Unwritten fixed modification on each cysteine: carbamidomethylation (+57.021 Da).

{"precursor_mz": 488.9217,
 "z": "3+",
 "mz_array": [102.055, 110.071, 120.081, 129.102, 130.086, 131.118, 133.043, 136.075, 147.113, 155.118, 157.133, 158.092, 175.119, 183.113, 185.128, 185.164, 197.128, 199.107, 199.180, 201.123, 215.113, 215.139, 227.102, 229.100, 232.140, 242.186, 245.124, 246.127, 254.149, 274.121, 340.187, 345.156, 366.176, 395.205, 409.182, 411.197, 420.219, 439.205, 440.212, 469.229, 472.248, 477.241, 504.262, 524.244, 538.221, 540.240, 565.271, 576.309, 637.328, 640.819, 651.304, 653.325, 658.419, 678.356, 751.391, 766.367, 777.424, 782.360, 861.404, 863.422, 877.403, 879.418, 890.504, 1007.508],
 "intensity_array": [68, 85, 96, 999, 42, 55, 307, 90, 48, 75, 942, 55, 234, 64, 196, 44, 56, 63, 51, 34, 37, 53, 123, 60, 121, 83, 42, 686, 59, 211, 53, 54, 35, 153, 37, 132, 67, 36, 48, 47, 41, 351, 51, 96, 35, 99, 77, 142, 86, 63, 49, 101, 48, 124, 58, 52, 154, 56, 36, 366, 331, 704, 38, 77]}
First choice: ALCLKP[+15.9949]EIEYGR (70%); alternatively another sequence or form (30%)
Precursor neutral mass: 1463.743 Da
Assignments: 102.055 is imm E, 133.043 is imm C(cam), 136.075 is imm Y, 157.133 is a2, 158.092 is y1-NH3, 175.119 is y1, 185.128 is b2, 215.113 is y2-NH3, 232.140 is y2, 345.156 is b3, 395.205 is y3, 440.212 is y7²⁺, 504.262 is y8²⁺, 524.244 is y4, 637.328 is y5, 640.819 is y10²⁺, 766.367 is y6, 861.404 is y7-H2O, 879.418 is y7, 1007.508 is y8

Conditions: Digestion was done with trypsin.